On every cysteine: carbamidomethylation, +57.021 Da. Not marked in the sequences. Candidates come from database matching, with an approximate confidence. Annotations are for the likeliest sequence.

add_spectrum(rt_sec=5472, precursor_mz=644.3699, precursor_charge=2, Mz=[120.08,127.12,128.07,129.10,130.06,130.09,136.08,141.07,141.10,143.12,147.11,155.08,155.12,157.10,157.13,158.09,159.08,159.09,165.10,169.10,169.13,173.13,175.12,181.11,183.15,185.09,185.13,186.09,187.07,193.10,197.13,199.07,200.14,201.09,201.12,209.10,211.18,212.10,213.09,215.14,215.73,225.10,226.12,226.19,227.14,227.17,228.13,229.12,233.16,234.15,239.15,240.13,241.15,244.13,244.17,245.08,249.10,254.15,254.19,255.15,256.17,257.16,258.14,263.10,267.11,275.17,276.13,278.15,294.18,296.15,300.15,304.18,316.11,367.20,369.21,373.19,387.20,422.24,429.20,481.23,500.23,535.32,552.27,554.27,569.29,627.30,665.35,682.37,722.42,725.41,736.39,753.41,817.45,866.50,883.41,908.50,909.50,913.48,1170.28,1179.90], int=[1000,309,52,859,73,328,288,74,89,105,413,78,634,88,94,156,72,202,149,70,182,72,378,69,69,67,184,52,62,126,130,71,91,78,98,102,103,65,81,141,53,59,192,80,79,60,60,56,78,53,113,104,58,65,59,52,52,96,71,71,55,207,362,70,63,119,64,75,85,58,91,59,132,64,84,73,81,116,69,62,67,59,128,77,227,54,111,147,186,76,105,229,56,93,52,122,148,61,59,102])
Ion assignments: 147.11 is y1, 275.17 is y2, 422.24 is y3, 535.32 is y4, 155.12 is b1, 254.19 is b2, 369.21 is b3, 569.29 is b5, 682.37 is b6, 753.41 is b7, 866.50 is b8, 129.10 is y1-H2O, 130.09 is y1-NH3, 257.16 is y2-H2O, 258.14 is y2-NH3, 481.23 is b4-NH3, 552.27 is b5-NH3, 665.35 is b6-NH3, 736.39 is b7-NH3, 127.12 is a1, 226.19 is a2, 725.41 is a7, 256.17 is internal AIA, 316.11 is internal DEA, 429.20 is internal DEAI, 120.08 is Imm-F
Call: (+26)-KVDEAIALFQK [more likely than not, 80%]

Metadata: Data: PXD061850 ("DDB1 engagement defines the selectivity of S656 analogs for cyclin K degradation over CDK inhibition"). Sample source (organism): Homo sapiens. Sample conditions: strain: OCI-AML5; material: cells. Digest: trypsin. Fragmentation: HCD; instrument: Q Exactive HF.